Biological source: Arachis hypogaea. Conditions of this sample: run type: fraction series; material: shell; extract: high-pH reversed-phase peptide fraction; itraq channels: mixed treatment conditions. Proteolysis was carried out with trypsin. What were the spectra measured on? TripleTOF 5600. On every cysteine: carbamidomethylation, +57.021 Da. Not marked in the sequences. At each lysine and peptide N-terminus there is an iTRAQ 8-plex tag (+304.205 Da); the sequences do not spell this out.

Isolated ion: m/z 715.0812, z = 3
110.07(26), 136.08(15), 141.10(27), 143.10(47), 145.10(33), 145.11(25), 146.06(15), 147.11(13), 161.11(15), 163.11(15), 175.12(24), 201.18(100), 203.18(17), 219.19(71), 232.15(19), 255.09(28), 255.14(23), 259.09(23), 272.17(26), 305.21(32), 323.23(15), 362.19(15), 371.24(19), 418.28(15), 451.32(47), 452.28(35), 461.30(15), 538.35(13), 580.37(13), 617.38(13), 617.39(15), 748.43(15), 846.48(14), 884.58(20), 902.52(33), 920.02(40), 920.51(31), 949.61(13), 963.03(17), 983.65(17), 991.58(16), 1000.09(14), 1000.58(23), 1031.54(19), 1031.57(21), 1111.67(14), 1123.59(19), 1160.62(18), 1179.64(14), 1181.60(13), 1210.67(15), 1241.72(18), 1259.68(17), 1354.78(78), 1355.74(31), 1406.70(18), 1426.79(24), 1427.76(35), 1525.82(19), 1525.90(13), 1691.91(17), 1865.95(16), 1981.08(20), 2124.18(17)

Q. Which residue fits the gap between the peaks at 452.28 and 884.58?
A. With a residue mass of 432.30, lysine (K) with an iTRAQ 8-plex tag matches the gap of 432.30.

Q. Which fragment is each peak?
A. 175.12 [y1], 255.14 [y2-NH3], 272.17 [y2], 305.21 [cleaved tag], 371.24 [y3], 452.28 [b1], 617.38 [y5], 846.48 [y12++], 884.58 [b2], 902.52 [y8], 983.65 [b3], 1031.54 [y9], 1241.72 [b5], 1259.68 [y11]

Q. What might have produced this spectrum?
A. FKVEEGEVFVVPR - firm

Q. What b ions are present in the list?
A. b1, b2, b3 and b5.

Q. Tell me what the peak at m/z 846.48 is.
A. That peak, m/z 846.48, is y12++: the last 12 residues (KVEEGEVFVVPR), charge 2+.

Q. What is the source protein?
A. Cupin type-1 domain-containing protein (Ahy_B05g079403, A0A444Z9S0), residues 330 to 342 (other genes whose proteins hold it: 1).